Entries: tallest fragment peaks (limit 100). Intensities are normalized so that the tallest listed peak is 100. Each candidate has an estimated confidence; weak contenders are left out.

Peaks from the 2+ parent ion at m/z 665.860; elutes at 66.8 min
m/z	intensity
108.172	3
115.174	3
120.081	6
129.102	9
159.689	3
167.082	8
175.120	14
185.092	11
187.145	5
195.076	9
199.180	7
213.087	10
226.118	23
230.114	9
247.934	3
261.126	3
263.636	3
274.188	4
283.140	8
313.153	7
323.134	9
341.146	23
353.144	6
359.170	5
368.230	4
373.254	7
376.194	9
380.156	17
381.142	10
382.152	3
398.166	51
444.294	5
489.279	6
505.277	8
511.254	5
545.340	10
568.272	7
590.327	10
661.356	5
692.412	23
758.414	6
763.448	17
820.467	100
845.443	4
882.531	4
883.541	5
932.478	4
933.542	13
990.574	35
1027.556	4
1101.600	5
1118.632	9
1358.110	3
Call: [+27.9949]-SPQGLGAFTAVVR
Conf.: 85%
Modifications: formylation on the N-terminus | Molecular formula: C59H95N17O18 | Matched intensity: 75% | Cleavages seen: 11 of 12 | Precursor neutral mass: 1329.705 Da | Order taken from the database: S1-P2
Identified fragments: 120.081 [imm. F] | 175.120 [y1] | 185.092 [a2] | 195.076 [b2-H2O] | 213.087 [b2] | 226.118 [internal PQ] | 274.188 [y2] | 283.140 [internal PQG] | 313.153 [a3] | 323.134 [b3-H2O] | 341.146 [b3] | 373.254 [y3] | 380.156 [b4-H2O] | 381.142 [b4-NH3] | 398.166 [b4] | 444.294 [y4] | 511.254 [b5] | 545.340 [y5] | 568.272 [b6] | 692.412 [y6] | 763.448 [y7] | 820.467 [y8] | 933.542 [y9] | 990.574 [y10] | 1101.600 [y11-NH3] | 1118.632 [y11]

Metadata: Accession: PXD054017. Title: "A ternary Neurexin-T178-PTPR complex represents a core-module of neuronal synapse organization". The study's record names Mus musculus and Rattus norvegicus. Sample conditions: genotype: T178B knockdown (shRNA); treatment: affinity purification with anti-PTPRS; method: Q Exactive HF-X, HCD top25. Digestion: trypsin.